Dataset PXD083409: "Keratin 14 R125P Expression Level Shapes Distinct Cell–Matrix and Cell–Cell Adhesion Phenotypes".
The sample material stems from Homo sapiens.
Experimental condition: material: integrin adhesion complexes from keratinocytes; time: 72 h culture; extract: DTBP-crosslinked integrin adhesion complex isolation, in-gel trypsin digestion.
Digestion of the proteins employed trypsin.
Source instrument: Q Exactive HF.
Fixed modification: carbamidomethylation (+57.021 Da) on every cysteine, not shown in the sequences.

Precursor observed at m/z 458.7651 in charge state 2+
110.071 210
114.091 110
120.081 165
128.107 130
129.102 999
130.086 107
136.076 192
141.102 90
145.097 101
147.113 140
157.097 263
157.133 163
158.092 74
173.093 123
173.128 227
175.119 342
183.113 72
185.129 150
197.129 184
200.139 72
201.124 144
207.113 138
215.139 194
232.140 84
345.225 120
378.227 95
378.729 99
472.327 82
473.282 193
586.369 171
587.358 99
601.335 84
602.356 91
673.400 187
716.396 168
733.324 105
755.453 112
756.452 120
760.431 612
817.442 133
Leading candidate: GVSSLQLGR
P(correct): 99%
Mods: none; Elemental formula: C38H69N13O13; Precursor error: +2.0 ppm; Explained intensity: 50%; Source protein: Fibrillin-3 (FBN3, Q75N90); Location: 2757-2765; Order taken from the database: G1-V2
Assignments: 129.102 a2 | 157.097 b2 | 158.092 y1-NH3 | 173.128 int. SL-CO | 175.119 y1 | 183.113 int. SL-H2O | 201.124 int. SL | 232.140 y2 | 345.225 y3 | 473.282 y4 | 586.369 y5 | 673.400 y6 | 760.431 y7